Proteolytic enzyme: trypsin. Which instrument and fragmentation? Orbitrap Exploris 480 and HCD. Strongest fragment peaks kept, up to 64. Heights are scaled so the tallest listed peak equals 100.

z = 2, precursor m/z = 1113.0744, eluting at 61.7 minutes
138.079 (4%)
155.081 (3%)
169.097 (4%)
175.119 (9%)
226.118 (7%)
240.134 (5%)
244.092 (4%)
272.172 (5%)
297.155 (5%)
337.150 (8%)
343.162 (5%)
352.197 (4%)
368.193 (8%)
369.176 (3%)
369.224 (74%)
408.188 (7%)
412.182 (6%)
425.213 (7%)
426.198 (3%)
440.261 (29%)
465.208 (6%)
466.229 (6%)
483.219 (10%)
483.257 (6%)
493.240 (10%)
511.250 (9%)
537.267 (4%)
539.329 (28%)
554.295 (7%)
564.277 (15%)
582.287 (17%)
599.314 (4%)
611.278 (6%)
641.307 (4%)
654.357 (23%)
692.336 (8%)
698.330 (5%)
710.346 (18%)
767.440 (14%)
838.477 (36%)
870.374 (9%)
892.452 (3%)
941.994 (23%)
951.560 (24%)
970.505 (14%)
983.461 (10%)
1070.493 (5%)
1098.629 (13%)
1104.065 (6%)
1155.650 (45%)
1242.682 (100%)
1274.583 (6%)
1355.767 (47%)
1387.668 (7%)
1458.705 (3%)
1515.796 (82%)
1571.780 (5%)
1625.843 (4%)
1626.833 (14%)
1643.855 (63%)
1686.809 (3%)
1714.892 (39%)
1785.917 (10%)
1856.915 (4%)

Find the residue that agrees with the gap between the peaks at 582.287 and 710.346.
For a gap of 128.059, the match is glutamine (Q), with residue mass 128.059.

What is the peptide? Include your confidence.
VGEGPAAQC(+57.02)ISGFIALDVAPPR
Conf.: 0.99
Competing matches: -

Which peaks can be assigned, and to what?
- 1242.682: y12
- 1515.796: y14
- 369.224: y3
- 1643.855: y15
- 1355.767: y13
- 1155.650: y11
- 1714.892: y16
- 838.477: y8
- 440.261: y4
- 539.329: y5
- 951.560: y9
- 941.994: y18^2+
- 654.357: y6
- 710.346: b8
- 582.287: b7
- 564.277: b7-H2O
- 767.440: y7
- 1626.833: y15-NH3
- 970.505: y19^2+
- 1098.629: y10
- 983.461: b10
- 493.240: b6-H2O
- 511.250: b6
- 175.119: y1
- 870.374: b9
- 692.336: b8-H2O
- 368.193: internal-PAAQ
- 226.118: internal-GPA
- 554.295: a7
- 1387.668: b14
- 483.257: a6
- 1274.583: b13
- 1104.065: p-H2O^2+
- 272.172: y2
- 297.155: internal-GPAA
- 240.134: internal-PAA
- 1571.780: b16
- 343.162: b4
- 1070.493: b11
- 352.197: y3-NH3
- 1625.843: y15-H2O
- 641.307: internal-PAAQC(+57.02)I
- 1856.915: b19
- 169.097: internal-PA
- 244.092: internal-GEG
- 155.081: internal-GP
- 1458.705: b15
- 1686.809: b17

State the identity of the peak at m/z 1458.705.
It is b15 at m/z 1458.705: the first 15 residues (VGEGPAAQCISGFIA), charge 1+.